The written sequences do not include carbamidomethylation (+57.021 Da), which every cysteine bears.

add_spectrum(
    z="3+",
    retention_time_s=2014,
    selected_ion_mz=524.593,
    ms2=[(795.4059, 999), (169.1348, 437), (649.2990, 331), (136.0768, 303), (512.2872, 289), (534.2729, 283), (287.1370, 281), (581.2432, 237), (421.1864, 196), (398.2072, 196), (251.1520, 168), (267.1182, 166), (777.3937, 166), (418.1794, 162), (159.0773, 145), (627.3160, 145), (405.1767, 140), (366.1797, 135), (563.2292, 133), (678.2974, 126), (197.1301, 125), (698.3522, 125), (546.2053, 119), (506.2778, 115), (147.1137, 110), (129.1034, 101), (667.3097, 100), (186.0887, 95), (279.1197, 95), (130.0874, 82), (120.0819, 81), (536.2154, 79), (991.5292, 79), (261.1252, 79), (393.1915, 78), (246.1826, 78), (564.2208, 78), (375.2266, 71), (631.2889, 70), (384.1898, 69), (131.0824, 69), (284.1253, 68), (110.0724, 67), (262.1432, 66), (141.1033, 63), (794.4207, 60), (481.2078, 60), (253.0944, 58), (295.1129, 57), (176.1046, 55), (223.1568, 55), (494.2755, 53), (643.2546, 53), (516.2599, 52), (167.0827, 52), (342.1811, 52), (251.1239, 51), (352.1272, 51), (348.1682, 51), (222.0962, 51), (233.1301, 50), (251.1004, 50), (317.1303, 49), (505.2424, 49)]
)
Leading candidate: TGQMYPVPAN[+0.9840]HLDK [high]
PTMs: deamidation on N10
Calculated monoisotopic mass: 1570.7450 Da
Explained intensity: 79%
Protein: DNA replication ATP-dependent helicase/nuclease DNA2 (DNA2, P51530)
Species: Homo sapiens
Observed mass: 1570.757 Da
Residues the ladder does not order: T1-G2
Assignments:
147.1137  y1+ +K
262.1432  y2+ +D
375.2266  y3+ +L
512.2872  y4+ +H
627.3160  y5+ +N[+0.9840]
698.3522  y6+ +A
795.4059  y7+ +P
398.2072  y7++
991.5292  y9+ +PV
159.0773  b2+ +TG
287.1370  b3+ +Q
418.1794  b4+ +M
581.2432  b5+ +Y
678.2974  b6+ +P
129.1034  y1-H2O+
130.0874  y1-NH3+
494.2755  y4-H2O+
777.3937  y7-H2O+
563.2292  b5-H2O+
564.2208  b5-NH3+
131.0824  a2+
169.1348  int PV-CO
186.0887  int GQ
197.1301  int PV
223.1568  int HL-CO
233.1301  int YP-CO
251.1520  int HL
253.0944  int N[+0.9840]H
261.1252  int YP
267.1182  int MY-CO
284.1253  int PAN[+0.9840]
295.1129  int MY
317.1303  int GQM
366.1797  int N[+0.9840]HL
421.1864  int PAN[+0.9840]H
481.2078  int N[+0.9840]HLD
534.2729  int PAN[+0.9840]HL
649.2990  int PAN[+0.9840]HLD
110.0724  immonium H
136.0768  immonium Y

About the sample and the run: The sample was prepared from Homo sapiens. Proteins were proteolysed with trypsin. Tandem mass spectra were obtained by HCD.